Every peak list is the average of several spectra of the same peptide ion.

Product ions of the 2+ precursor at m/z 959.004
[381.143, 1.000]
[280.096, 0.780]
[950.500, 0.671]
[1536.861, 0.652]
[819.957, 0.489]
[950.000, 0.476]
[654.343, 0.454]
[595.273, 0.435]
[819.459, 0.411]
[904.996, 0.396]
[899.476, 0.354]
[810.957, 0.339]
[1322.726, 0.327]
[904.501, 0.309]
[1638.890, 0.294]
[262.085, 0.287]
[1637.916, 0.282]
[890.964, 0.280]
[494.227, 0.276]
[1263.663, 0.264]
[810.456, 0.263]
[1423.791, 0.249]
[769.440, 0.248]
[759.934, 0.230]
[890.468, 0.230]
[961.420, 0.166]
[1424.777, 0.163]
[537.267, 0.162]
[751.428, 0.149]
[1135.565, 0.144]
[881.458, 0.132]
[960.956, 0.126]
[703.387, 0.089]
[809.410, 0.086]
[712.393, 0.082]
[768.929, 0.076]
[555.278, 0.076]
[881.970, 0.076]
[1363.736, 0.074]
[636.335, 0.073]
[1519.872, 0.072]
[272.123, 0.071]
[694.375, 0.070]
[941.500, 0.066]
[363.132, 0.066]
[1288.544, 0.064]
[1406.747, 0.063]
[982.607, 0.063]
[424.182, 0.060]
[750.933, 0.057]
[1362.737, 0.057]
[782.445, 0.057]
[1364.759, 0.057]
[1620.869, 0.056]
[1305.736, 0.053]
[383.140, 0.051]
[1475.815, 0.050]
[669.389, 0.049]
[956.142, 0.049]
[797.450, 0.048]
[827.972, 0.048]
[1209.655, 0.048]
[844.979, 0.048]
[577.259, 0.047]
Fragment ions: 262.085 (y2-H2O), 280.096 (y2), 363.132 (y3-H2O), 381.143 (y3), 424.182 (b5-H2O), 494.227 (y4), 537.267 (b6-H2O), 555.278 (b6), 577.259 (y5-H2O), 595.273 (y5), 636.335 (b7-H2O), 654.343 (b7), 703.387 (b14-H2O++), 712.393 (b14++), 759.934 (b15-H2O++), 768.929 (b15++), 782.445 (b8), 809.410 (y7), 810.456 (b16-H2O++), 810.957 (b16-NH3++), 819.459 (b16++), 819.957 (b16++ iso1), 890.468 (b17-H2O++), 890.964 (b17-NH3++), 899.476 (b17++), 950.000 (precursor-H2O++), 950.500 (precursor-NH3++), 1135.565 (y10), 1209.655 (b12), 1263.663 (y11), 1322.726 (b13), 1362.737 (y12), 1363.736 (y12 iso1), 1364.759 (y12 iso2), 1406.747 (b14-NH3), 1423.791 (b14), 1424.777 (b14 iso1), 1475.815 (y13), 1536.861 (b15), 1620.869 (b16-NH3), 1637.916 (b16)
First choice: ESGPALVKPTQTLTLTC(+57.02)T
Match probability: 99%
Other contenders: n/a
Cleavages seen: 11 of 17; Residues whose order the peaks leave open: E1-A5, P9-Q11

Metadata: Fragmentation method: HCD.